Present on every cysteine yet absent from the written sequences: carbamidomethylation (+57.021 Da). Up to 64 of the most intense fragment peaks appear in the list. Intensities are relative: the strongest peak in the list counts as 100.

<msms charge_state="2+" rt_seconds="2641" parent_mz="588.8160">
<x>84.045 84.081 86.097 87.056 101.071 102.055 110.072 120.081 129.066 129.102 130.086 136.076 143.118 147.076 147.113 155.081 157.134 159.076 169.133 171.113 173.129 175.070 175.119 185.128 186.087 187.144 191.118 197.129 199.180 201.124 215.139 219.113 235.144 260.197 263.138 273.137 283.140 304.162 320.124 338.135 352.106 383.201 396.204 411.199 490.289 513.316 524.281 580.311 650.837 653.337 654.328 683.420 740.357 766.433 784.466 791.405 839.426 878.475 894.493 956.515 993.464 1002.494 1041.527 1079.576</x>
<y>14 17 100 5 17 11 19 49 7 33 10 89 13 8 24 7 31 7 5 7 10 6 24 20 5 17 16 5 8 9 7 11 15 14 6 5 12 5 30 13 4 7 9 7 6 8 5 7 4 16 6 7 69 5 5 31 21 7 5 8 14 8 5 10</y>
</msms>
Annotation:
| m/z | ion |
|---|---|
| 147.113 | y1 |
| 260.197 | y2 |
| 490.289 | y4 |
| 766.433 | y6 |
| 894.493 | y7 |
| 1079.576 | y9 |
| 155.081 | b2 |
| 283.140 | b3 |
| 411.199 | b4 |
| 524.281 | b5 |
| 129.102 | y1-H2O |
| 130.086 | y1-NH3 |
| 383.201 | a4 |
| 84.045 | immonium E-H2O |
| 84.081 | immonium K-NH3 |
| 86.097 | immonium L/I |
| 101.071 | immonium Q |
| 102.055 | immonium E |
| 136.076 | immonium Y |
Best hit: PGQQIYTEIK - high, 95%
Mods: none
Matched intensity: 40%
Bond coverage: 8 of 9
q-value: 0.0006
Organism: Giardia intestinalis
Residues whose order the peaks leave open: T7-E8

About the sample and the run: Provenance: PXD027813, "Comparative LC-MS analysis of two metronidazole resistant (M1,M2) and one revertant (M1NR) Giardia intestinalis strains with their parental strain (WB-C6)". The sample was prepared from Giardia lamblia ATCC 50803. The sample was digested using trypsin. For these measurements the instrument was Q Exactive Plus and fragmentation was done by HCD.